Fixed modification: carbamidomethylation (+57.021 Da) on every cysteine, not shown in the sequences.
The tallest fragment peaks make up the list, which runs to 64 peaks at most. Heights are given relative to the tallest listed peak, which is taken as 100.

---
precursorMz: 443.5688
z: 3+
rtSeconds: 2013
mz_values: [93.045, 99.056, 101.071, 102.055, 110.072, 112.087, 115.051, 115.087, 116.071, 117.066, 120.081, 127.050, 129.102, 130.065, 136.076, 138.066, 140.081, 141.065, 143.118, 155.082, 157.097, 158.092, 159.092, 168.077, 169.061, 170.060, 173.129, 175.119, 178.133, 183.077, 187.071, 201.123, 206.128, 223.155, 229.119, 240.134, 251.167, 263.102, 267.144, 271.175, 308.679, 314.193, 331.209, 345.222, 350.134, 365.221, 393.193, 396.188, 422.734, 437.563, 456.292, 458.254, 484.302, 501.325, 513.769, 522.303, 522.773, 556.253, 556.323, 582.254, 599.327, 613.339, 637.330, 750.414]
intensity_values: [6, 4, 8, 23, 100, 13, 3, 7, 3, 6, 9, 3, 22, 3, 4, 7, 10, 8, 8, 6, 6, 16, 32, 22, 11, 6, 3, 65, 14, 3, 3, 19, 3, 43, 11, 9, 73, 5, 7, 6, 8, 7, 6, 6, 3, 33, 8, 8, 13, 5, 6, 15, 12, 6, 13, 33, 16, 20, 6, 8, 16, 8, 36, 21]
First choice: QGVEADIN[+0.9840]GLRR
Confidence: confident
Mods: deamidation on N8; Elemental formula: C54H93N19O20; Precursor mass error: +0.1 ppm; Order not fixed by the main ion series: Q1-V3, G9-R11
Fragment ions: 251.167 = y4²⁺; 175.119 = y1; 365.221 = y6²⁺; 102.055 = E immonium; 168.077 = b2-H2O; 522.773 = y9²⁺; 599.327 = y5-NH3; 158.092 = a2; 458.254 = y8²⁺; 112.087 = R-NH3 immonium; 422.734 = y7²⁺; 513.769 = y9-H2O²⁺; 484.302 = y4-NH3; 169.061 = b2-NH3; 308.679 = y5²⁺; 582.254 = b6-H2O; 396.188 = b4-H2O; 101.071 = a1; 314.193 = y2-NH3; 267.144 = b3-H2O; 501.325 = y4; 437.563 = precursor-H2O³⁺

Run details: Sample: Homo sapiens. The study examines how intrinsic aging and photoaging change the proteomic composition of the human dermal extracellular matrix. Skin from six donors in two groups (likely young and aged) was sampled at the hip, the inner arm (sun-protected) and the forearm (sun-exposed). Each sample was split into sequential cellular, soluble ECM and insoluble ECM fractions, which were analysed separately. Cryo-milled skin was extracted step-wise into a cellular fraction (NaCl/CHAPS), a soluble ECM fraction (chaotrope) and an insoluble ECM fraction (CNBr digest). Each fraction was digested by FASP with trypsin and analysed by nanoLC C18 120-min gradient on an LTQ Orbitrap Velos with top-20 CID. Recorded for this sample: material: skin, hip. Digestion protease: trypsin. Instrument | LTQ Orbitrap Velos.